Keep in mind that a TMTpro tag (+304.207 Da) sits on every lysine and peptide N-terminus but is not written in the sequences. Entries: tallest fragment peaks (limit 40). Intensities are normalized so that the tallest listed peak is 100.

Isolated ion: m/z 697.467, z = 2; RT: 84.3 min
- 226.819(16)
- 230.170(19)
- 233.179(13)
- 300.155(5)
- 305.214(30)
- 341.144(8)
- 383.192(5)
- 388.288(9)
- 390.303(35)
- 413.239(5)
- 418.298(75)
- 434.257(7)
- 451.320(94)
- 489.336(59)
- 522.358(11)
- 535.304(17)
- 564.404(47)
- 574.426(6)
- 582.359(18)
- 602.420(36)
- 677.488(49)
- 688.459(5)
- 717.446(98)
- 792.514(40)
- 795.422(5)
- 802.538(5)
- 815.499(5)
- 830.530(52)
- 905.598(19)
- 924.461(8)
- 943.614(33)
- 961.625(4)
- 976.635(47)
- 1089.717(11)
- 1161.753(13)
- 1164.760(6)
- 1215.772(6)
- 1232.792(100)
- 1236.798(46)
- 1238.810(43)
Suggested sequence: IAIDILK
ID confidence: 0.99
Chemical formula: C53[13C]14H118N10[15N]4O16
Theoretical neutral mass: 1392.9201 Da
Cleavages seen: 6 of 6
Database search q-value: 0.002
Order taken from the database: none
Peaks accounted for:
451.320  y_1
564.404  y_2
677.488  y_3
792.514  y_4
905.598  y_5
976.635  y_6
418.298  b_1
489.336  b_2
602.420  b_3
717.446  b_4
830.530  b_5
943.614  b_6
390.303  a_1
574.426  a_3
802.538  a_5
688.459  p-H2O^2+
300.155  AID internal
413.239  AIDI internal
305.214  intact tag

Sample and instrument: Proteins were proteolysed with trypsin. The instrument used was Orbitrap Fusion Lumos.